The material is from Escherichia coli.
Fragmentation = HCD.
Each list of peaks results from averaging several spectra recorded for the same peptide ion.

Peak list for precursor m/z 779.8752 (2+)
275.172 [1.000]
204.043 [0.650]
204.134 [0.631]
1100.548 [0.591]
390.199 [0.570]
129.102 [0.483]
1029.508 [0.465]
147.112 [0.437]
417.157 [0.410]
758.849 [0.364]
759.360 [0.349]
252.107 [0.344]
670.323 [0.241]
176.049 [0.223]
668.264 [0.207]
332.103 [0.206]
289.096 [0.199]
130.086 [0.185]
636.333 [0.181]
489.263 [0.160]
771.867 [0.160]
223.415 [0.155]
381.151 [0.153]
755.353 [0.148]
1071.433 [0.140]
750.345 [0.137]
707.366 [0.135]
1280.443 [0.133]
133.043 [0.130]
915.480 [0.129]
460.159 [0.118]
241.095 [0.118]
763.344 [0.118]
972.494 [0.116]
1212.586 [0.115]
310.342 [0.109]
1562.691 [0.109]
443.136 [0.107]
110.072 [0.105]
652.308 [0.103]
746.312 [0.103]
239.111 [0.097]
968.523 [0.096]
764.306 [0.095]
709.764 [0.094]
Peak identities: 110.072 is imm(H), 129.102 is y1-H2O, 130.086 is y1-NH3, 147.112 is y1, 204.134 is y2, 252.107 is internal GGH, 275.172 is y3, 390.199 is y4, 489.263 is y5, 636.333 is y6, 670.323 is y14-NH3^2+, 707.366 is y7, 763.344 is b8-H2O, 764.306 is b8-NH3, 915.480 is y9, 972.494 is y10, 1029.508 is y11, 1100.548 is y12
Best match: VCQQAGGHAAFVDAGK [0.99]
Modified residues: none; Formula: C66H103N21O21S; Monoisotopic mass: 1557.7358 Da; Intensity explained: 55%; Bonds covered: 11 of 15; Protein: Tryptophanase (tnaA, P0A853); Position in protein: 351-366; Taxon: Escherichia coli; Order taken from the database: V1-Q4, H8-A9